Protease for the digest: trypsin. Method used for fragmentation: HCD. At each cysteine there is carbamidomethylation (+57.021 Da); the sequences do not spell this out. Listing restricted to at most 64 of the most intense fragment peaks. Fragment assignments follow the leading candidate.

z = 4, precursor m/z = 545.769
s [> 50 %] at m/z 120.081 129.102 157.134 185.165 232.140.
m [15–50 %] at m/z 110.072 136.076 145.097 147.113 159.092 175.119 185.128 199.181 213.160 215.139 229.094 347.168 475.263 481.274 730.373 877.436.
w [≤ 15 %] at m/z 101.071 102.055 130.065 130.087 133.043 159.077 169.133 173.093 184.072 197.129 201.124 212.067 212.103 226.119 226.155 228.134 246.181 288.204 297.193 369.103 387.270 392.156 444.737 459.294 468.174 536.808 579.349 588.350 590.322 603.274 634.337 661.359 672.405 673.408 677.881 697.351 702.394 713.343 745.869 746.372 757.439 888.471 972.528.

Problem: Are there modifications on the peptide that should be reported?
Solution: Yes (deamidation on N16).

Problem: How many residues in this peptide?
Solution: Its length is 18 residues.

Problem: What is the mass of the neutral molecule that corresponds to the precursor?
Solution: Neutral mass = 4 × (m/z − 1.00728) = 2179.047 Da.

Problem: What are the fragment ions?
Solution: [(175.12, "y1 +R"), (232.14, "y2 +G"), (347.17, "y3 +N(deam)"), (475.26, "y4 +K"), (159.09, "y4^3"), (588.35, "y5 +L"), (702.39, "y6 +N"), (888.47, "y7 +W"), (444.74, "y7^2"), (697.35, "y11^2"), (745.87, "y12^2 +P"), (185.13, "b2 +AI"), (157.13, "a2"), (212.10, "int. NP"), (226.16, "int. PK"), (228.13, "int. IN"), (229.09, "int. NN"), (392.16, "int. NNY"), (603.27, "int. PKDFD"), (120.08, "imm(F)"), (136.08, "imm(Y)"), (746.37, "y12^2 iso1")]

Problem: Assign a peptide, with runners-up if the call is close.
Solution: AINNYNPKDFDWNLKN(deam)GR
P(correct): 99%

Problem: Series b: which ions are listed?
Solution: b2.